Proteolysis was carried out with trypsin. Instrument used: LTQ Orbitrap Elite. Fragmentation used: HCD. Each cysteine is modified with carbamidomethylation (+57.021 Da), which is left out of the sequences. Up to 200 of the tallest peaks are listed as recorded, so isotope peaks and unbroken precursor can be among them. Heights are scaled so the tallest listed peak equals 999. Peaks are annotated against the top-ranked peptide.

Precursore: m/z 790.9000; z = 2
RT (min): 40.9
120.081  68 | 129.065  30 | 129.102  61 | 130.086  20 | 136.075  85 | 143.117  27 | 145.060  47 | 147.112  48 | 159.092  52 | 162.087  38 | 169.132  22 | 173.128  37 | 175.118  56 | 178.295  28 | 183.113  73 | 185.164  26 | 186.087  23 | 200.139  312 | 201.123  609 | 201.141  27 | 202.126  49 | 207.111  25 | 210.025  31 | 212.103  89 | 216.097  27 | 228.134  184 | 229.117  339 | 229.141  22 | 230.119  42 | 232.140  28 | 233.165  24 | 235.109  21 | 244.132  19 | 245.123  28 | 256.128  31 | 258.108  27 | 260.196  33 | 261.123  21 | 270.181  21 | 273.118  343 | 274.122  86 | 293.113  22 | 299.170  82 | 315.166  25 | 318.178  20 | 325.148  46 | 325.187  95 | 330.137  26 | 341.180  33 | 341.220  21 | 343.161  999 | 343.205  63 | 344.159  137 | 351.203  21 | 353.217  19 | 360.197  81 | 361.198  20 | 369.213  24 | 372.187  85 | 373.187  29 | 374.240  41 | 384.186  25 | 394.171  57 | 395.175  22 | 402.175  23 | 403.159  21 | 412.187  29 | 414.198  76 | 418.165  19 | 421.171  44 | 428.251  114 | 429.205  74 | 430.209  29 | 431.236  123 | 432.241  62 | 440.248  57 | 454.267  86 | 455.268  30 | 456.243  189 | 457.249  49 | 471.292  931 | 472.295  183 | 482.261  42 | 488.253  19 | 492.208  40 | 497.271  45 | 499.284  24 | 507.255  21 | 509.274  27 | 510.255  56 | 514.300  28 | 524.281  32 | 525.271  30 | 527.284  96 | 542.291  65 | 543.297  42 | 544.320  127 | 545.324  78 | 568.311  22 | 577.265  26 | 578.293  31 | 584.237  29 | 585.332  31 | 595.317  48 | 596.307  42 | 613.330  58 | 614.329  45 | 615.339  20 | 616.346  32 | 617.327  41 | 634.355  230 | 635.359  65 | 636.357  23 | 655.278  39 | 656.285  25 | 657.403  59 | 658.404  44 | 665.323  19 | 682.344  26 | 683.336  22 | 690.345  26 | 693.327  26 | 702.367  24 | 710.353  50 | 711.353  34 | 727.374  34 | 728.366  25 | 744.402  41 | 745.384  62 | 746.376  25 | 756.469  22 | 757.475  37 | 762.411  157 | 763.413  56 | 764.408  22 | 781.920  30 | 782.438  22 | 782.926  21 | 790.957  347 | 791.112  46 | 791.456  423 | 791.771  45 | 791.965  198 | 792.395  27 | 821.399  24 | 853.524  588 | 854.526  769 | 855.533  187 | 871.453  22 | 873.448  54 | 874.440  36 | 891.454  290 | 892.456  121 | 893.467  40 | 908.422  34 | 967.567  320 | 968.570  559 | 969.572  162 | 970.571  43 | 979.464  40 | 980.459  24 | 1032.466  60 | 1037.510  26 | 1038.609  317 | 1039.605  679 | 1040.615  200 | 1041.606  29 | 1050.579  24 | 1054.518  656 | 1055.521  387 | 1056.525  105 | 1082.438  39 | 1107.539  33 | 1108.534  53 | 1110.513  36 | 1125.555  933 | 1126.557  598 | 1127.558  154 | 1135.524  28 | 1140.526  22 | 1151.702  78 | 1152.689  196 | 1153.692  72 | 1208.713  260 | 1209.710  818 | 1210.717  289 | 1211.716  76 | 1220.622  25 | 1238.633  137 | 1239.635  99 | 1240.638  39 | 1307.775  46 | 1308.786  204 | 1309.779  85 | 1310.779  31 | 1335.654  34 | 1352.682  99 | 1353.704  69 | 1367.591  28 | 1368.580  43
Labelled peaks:
129.102 y1-18
130.086 y1-17
136.075 Y immonium
147.112 y1
200.139 IN-28 internal
201.123 a2
201.141 IN-28 internal iso1
202.126 a2 iso1
207.111 AY-28 internal
212.103 PN internal
228.134 IN internal
229.117 b2
230.119 b2 iso1
235.109 AY internal
258.108 EQ internal
260.196 y2
261.123 YP internal
293.113 YE internal
299.170 NIA internal
315.166 a3
325.148 b3-18
325.187 PNL internal
341.220 INI internal
343.161 b3
374.240 y3
403.159 YEQ-18 internal
421.171 YEQ internal
428.251 a4
454.267 y4-17
455.268 y4-17 iso1
456.243 b4
457.249 b4 iso1
471.292 y4
472.295 y4 iso1
488.253 YPNL internal
492.208 AYEQ internal
499.284 a5
509.274 b5-18
510.255 b5-17
527.284 b5
584.237 YEQY internal
617.327 y5-17
634.355 y5
635.359 y5 iso1
636.357 y5 iso2
690.345 b6
745.384 y6-17
762.411 y6
763.413 y6 iso1
873.448 y7-18
891.454 y7
892.456 y7 iso1
893.467 y7 iso2
1054.518 y8
1055.521 y8 iso1
1056.525 y8 iso2
1107.539 y9-18
1108.534 y9-17
1110.513 b9
1125.555 y9
1126.557 y9 iso1
1127.558 y9 iso2
1220.622 y10-18
1238.633 y10
1239.635 y10 iso1
1240.638 y10 iso2
1335.654 y11-17
1352.682 y11
Candidate: DINIAYEQYPNLK (prob. 99%)
Molecular formula: C72H109N17O23
Theoretical neutral mass: 1579.7882 Da
Error: -1.8 ppm
Cleavages seen: 11 of 12
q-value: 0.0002
Neutral mass: 1579.785 Da
Order not shown by the fragments: D1-I2